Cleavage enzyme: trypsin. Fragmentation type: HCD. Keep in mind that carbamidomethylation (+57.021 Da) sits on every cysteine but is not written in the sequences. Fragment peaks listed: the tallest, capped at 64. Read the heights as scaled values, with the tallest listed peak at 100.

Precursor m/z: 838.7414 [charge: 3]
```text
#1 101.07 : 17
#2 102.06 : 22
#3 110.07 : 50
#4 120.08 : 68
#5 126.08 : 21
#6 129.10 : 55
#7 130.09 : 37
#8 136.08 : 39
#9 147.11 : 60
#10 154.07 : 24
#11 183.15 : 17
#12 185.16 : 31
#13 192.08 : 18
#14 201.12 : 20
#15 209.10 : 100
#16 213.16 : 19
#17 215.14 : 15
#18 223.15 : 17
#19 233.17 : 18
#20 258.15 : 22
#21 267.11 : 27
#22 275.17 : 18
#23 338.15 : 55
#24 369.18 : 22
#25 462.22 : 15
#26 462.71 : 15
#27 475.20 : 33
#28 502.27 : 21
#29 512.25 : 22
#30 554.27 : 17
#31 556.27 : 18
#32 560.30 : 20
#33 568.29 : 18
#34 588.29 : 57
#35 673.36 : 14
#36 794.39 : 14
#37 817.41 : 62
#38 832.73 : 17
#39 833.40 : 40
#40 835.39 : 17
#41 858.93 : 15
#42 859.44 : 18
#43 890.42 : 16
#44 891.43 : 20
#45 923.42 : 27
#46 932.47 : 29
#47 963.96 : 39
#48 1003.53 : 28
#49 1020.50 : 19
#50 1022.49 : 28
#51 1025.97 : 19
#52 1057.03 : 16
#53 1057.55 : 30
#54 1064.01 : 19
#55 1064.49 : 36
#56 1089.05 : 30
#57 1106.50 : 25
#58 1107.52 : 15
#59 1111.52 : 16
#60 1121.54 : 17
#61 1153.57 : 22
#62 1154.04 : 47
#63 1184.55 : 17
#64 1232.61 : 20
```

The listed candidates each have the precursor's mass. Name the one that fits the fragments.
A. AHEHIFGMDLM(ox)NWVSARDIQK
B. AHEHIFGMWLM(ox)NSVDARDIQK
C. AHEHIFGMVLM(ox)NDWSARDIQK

Option C: AHEHIFGMVLM(ox)NDWSARDIQK.

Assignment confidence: high
What each peak is: 101.07 imm(Q), 102.06 imm(E), 110.07 imm(H), 120.08 imm(F), 129.10 y1-H2O, 130.09 y1-NH3, 147.11 y1, 185.16 internal VL-CO, 209.10 b2, 213.16 internal VL, 258.15 y2-NH3, 267.11 internal HE, 275.17 y2, 338.15 b3, 462.22 b8^2+, 462.71 b8^2+ isotope, 475.20 b4, 502.27 y8^2+, 560.30 a5, 568.29 b10^2+, 588.29 b5, 832.73 precursor-H2O^3+, 890.42 y15^2+, 923.42 b8, 963.96 y16^2+, 1003.53 y8, 1020.50 y17^2+, 1022.49 b9, 1089.05 y18^2+, 1111.52 b19-H2O^2+, 1153.57 y19^2+, 1184.55 b20^2+, 1232.61 y10